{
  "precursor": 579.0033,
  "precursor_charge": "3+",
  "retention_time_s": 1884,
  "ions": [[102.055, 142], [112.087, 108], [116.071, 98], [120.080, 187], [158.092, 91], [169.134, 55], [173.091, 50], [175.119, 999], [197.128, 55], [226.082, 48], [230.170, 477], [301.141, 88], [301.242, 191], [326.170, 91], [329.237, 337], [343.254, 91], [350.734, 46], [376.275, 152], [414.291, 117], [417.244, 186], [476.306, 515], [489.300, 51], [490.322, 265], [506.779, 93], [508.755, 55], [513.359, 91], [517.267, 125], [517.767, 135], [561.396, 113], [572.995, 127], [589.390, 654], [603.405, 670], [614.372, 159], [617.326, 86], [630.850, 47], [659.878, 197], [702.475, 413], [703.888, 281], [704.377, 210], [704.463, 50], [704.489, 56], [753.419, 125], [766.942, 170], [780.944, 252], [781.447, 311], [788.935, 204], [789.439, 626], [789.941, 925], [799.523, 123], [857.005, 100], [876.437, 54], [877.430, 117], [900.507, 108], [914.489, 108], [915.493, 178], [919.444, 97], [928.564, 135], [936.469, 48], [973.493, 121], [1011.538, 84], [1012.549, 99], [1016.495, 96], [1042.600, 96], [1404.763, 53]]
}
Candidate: [TMT6plex]-VFILPPSIAELER with a sodium ion in place of a proton (+21.982 Da); the site is not settled
P(correct): 90%
From protein: Guanylate kinase (gmk, A0A3T1CE10) | Protein positions: 131-143 | Observed mass: 1733.988 Da
What each peak is: 175.119: y1; 417.244: y3; 936.469: y8; 517.267: y9^2; 703.888: y12^2; 329.237: b1; 476.306: b2; 589.390: b3; 702.475: b4; 799.523: b5; 158.092: y1-NH3; 919.444: y8-NH3; 1016.495: y9-NH3; 508.755: y9-NH3^2; 301.242: a1; 561.396: a3; 572.995: prec-H2O^3; 102.055: imm(E); 112.087: imm(R-NH3); 120.080: imm(F); 230.170: whole tag; 517.767: y9^2 M+1

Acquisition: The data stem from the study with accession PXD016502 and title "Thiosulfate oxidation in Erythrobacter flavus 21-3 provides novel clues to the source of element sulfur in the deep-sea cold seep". Source organism: Qipengyuania flava. The proteins had been digested by trypsin. Precursors were fragmented using HCD; instrument: Q Exactive Plus.